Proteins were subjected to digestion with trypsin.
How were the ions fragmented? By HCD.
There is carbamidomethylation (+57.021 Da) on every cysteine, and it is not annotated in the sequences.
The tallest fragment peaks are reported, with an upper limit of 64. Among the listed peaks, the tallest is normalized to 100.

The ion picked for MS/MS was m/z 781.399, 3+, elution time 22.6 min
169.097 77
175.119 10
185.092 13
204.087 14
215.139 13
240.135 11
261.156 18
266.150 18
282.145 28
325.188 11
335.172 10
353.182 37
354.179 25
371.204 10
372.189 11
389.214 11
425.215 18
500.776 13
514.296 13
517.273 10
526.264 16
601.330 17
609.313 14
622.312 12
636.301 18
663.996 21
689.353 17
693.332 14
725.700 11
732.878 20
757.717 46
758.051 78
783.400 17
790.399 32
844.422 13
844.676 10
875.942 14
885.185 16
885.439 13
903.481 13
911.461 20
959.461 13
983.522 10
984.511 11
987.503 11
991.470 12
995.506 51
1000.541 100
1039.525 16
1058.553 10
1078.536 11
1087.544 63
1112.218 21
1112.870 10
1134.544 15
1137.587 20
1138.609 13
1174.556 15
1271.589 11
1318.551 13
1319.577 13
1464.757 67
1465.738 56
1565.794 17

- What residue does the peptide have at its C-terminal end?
  K, that is, lysine.

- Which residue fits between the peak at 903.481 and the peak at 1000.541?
  Taking the difference yields 97.060, in agreement with proline (P), residue mass 97.053.

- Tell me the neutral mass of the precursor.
  Neutral mass = 3 × (m/z − 1.00728) = 2341.175 Da.

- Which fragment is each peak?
  y2 (261.156); y3 (389.214); y4 (517.273); y6 (689.353); y7 (790.399); y8 (903.481); y9 (1000.541); y9^2 (500.776); y13 (1464.757); y13^2 (732.878); y14 (1565.794); y14^2 (783.400); y16^2 (875.942); y17^2 (911.461); y19^2 (995.506); y21^2 (1087.544); y22^3 (757.717); b2 (169.097); b3 (266.150); b4 (353.182); y3-H2O (371.204); y3-NH3 (372.189); y9-NH3 (983.522); y21-H2O^2 (1078.536); b4-H2O (335.172); a4 (325.188); PS internal (185.092); LT internal (215.139); PAA internal (240.135); PPS internal (282.145); PAAN internal (354.179); PAANA internal (425.215); PAANAT internal (526.264); y22^3 iso1 (758.051)

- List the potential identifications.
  {"APPSPAANATPTEHPLTTAQQNK": "very strong, 99%"}